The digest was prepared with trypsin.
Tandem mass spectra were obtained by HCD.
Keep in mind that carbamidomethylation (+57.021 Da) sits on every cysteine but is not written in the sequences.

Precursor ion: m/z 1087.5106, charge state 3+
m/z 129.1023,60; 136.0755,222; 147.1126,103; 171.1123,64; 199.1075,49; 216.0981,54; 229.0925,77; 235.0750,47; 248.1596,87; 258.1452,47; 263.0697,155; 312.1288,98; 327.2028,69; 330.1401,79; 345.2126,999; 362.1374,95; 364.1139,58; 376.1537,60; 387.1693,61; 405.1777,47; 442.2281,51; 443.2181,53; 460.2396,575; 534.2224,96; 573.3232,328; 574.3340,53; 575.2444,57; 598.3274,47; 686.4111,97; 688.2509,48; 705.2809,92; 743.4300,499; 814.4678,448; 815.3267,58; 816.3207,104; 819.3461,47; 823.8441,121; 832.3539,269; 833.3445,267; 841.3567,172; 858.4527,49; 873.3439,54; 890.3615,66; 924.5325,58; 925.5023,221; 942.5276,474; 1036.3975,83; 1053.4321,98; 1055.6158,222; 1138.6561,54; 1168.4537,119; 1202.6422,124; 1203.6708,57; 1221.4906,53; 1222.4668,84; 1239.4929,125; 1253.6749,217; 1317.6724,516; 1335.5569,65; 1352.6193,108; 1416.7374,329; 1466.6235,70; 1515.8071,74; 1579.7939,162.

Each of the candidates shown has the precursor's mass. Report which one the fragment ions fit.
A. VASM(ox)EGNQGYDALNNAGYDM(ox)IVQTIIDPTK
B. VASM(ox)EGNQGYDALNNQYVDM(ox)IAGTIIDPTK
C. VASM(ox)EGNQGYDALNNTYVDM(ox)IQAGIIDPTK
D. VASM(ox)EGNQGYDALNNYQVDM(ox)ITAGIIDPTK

Chosen: C (VASM(ox)EGNQGYDALNNTYVDM(ox)IQAGIIDPTK). Matching the b and y ions to the spectrum gives 17 for A, 17 for B, 25 for C and 19 for D.

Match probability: 99%
Assignments: y(1)-H2O = 129.1023, immonium Y = 136.0755, y(1) = 147.1126, b(2) = 171.1123, int PT = 199.1075, int NT = 216.0981, int NN = 229.0925, int SM(ox) = 235.0750, y(2) = 248.1596, b(3) = 258.1452, int DM(ox) = 263.0697, int NNT-H2O = 312.1288, y(3)-H2O = 327.2028, int NNT = 330.1401, y(3) = 345.2126, int VDM(ox) = 362.1374, int SM(ox)E = 364.1139, int DM(ox)I = 376.1537, b(4)-H2O = 387.1693, b(4) = 405.1777, y(4)-H2O = 442.2281, y(4)-NH3 = 443.2181, y(4) = 460.2396, b(5) = 534.2224, y(5) = 573.3232, y(6) = 686.4111, b(7)-NH3 = 688.2509, b(7) = 705.2809, y(7) = 743.4300, y(8) = 814.4678, b(8)-H2O = 815.3267, b(8)-NH3 = 816.3207, b(8) = 833.3445, b(9)-NH3 = 873.3439, b(9) = 890.3615, y(9)-NH3 = 925.5023, y(9) = 942.5276, b(10)-NH3 = 1036.3975, b(10) = 1053.4321, y(10) = 1055.6158, b(11) = 1168.4537, y(11) = 1202.6422, b(12)-H2O = 1221.4906, b(12)-NH3 = 1222.4668, b(12) = 1239.4929, y(12)-CH4SO = 1253.6749, y(12) = 1317.6724, b(13)-NH3 = 1335.5569, y(13) = 1416.7374, b(14) = 1466.6235, y(14)-CH4SO = 1515.8071, y(14) = 1579.7939